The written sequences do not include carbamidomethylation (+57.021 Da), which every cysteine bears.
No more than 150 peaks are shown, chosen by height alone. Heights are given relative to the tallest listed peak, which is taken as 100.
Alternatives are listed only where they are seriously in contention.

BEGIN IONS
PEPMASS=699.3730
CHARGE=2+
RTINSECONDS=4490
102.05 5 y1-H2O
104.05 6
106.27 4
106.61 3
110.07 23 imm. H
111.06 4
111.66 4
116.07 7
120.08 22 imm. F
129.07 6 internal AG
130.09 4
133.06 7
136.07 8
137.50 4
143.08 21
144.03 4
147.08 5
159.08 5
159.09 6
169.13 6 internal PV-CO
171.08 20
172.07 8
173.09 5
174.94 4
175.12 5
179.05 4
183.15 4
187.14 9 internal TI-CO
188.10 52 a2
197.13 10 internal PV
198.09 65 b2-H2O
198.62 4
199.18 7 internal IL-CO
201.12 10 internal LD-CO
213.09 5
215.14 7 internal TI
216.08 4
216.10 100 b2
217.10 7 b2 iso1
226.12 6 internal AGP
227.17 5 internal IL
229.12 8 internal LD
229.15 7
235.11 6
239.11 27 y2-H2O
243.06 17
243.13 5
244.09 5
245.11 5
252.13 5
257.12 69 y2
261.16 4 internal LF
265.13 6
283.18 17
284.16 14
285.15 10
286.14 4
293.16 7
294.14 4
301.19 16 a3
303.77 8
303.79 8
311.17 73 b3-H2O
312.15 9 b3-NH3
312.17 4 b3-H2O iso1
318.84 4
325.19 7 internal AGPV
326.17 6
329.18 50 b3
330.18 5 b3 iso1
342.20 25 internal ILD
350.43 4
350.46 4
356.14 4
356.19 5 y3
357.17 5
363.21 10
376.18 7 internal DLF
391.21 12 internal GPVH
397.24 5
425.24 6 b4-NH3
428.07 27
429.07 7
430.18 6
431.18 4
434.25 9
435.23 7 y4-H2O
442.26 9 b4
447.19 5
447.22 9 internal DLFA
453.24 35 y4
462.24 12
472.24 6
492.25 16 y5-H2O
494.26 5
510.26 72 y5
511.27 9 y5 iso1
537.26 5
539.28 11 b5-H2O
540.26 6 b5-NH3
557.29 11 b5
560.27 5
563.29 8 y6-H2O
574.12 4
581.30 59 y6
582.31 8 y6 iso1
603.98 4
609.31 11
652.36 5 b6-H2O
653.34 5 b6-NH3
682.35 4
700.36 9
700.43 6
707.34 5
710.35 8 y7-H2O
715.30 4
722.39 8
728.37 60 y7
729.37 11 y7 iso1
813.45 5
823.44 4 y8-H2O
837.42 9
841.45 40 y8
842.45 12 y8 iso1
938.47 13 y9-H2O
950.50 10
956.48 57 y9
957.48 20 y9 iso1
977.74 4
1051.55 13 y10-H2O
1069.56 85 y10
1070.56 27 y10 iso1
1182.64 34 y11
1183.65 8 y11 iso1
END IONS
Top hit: NTILDLFAGPVHT, very high
Modifications: none; Calculated monoisotopic mass: 1396.7351 Da; Matched intensity: 73%; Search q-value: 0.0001; From protein: Uricase (LOC116298613, A0A6P8I6M1); Observed mass: 1396.731 Da; Specificity: one end was not made by the enzyme; Residues whose order the peaks leave open: N1-T2, H12-T13

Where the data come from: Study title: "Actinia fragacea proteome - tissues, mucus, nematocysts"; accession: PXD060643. Sample from Actinia fragacea. Sample details: extract: SDT buffer protein extract, trypsin digest. Protease used: trypsin. The spectra come from Q Exactive HF, and fragmentation was by HCD.